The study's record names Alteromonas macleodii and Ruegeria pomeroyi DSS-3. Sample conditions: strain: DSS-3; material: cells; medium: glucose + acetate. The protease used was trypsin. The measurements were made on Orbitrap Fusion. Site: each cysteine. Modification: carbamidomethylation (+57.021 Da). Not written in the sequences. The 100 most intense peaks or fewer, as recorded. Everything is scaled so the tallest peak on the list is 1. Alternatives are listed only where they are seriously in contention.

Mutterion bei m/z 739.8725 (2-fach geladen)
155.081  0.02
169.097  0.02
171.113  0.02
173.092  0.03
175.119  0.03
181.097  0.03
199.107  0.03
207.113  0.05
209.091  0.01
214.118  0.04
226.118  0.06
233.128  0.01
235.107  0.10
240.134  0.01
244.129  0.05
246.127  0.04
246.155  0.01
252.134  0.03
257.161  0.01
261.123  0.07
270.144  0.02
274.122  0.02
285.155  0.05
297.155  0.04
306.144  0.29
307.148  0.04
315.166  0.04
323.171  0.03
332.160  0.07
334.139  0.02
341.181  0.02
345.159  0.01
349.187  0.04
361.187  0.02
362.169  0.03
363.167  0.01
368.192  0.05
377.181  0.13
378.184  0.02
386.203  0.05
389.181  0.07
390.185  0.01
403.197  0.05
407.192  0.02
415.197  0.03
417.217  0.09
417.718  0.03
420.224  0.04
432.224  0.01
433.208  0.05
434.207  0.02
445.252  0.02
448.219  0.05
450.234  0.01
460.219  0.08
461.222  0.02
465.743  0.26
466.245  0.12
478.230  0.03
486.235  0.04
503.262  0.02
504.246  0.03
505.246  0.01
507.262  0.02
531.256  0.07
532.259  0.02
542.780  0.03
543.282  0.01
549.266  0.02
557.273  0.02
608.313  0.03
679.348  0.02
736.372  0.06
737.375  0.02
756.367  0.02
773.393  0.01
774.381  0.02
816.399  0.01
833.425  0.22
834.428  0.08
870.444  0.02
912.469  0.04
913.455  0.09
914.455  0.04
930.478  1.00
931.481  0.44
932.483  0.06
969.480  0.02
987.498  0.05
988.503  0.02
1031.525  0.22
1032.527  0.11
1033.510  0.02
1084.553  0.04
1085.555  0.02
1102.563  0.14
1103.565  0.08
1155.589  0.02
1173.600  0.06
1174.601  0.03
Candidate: AAYAATPPGAYAQAR
P(correct): 99%
Not ruled out: none found
Modifications: none; Chemical formula: C66H99N19O20; Error: -0.6 ppm; Explained intensity: 82%; Backbone bonds with an ion: 11 of 14; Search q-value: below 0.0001; Taxon: Ruegeria pomeroyi; Measured neutral mass: 1477.730 Da
Peak labels: y1 = 175.119, y2 = 246.155, y4 = 445.252, y5 = 608.313, y6 = 679.348, y7 = 736.372, y8 = 833.425, y8²⁺ = 417.217, y9 = 930.478, y9²⁺ = 465.743, y10 = 1031.525, y11 = 1102.563, y12 = 1173.600, b3 = 306.144, b4 = 377.181, b5 = 448.219, b6 = 549.266, y8-NH3 = 816.399, y9-NH3 = 913.455, y10-H2O²⁺ = 507.262, y11-H2O = 1084.553, y11-H2O²⁺ = 542.780, y12-H2O = 1155.589, b6-H2O = 531.256, a4 = 349.187, a5 = 420.224, int(PG) = 155.081, int(TP-CO) = 171.113, int(AT) = 173.092, int(TP-H2O) = 181.097, int(TP) = 199.107, int(AY-CO) = 207.113, int(PGA) = 226.118, int(AY) = 235.107, int(AAT) = 244.129, int(PPG) = 252.134, int(ATP) = 270.144, int(PPGA) = 323.171, int(AATP) = 341.181, int(YAQ) = 363.167, int(PGAY) = 389.181, int(YAAT) = 407.192, int(PGAYA) = 460.219, int(PPGAY) = 486.235, int(PPGAYA) = 557.273, b3 iso1 = 307.148, b4 iso1 = 378.184, int(PGAY) iso1 = 390.185, y8²⁺ iso1 = 417.718, int(PGAYA) iso1 = 461.222, y9²⁺ iso1 = 466.245, b6-H2O iso1 = 532.259, y11-H2O²⁺ iso1 = 543.282, y7 iso1 = 737.375, y8 iso1 = 834.428, y9-NH3 iso1 = 914.455, y9 iso1 = 931.481, y9 iso2 = 932.483, y10 iso1 = 1032.527, y11-H2O iso1 = 1085.555, y11 iso1 = 1103.565, y12 iso1 = 1174.601